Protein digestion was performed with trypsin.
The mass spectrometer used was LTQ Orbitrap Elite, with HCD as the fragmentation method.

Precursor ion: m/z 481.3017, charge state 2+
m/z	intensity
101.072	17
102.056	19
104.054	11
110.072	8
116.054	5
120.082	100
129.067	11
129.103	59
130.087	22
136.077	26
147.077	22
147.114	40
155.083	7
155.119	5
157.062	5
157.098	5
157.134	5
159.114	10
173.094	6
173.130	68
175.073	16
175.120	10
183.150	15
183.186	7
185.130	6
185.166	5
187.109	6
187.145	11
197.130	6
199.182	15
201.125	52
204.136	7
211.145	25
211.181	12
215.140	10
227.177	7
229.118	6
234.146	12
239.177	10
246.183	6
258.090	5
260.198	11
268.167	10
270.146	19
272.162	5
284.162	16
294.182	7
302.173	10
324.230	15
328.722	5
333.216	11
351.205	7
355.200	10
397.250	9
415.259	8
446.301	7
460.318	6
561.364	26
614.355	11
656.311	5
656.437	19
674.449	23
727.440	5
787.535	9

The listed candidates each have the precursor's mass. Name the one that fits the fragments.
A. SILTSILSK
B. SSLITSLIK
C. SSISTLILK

B fits best.

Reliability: 99%
Interpreted peaks: y_1 = 147.114 | y_2 = 260.198 | y_4 = 460.318 | y_5 = 561.364 | y_6 = 674.449 | y_7 = 787.535 | b_2 = 175.073 | y_1-H2O = 129.103 | y_1-NH3 = 130.087 | y_6-H2O = 656.437 | y_6-H2O++ = 328.722 | b_2-H2O = 157.062 | b_3-H2O = 270.146 | a_2 = 147.077 | internal-ITS-H2O = 284.162 | internal-ITS = 302.173 | internal-SLIT = 415.259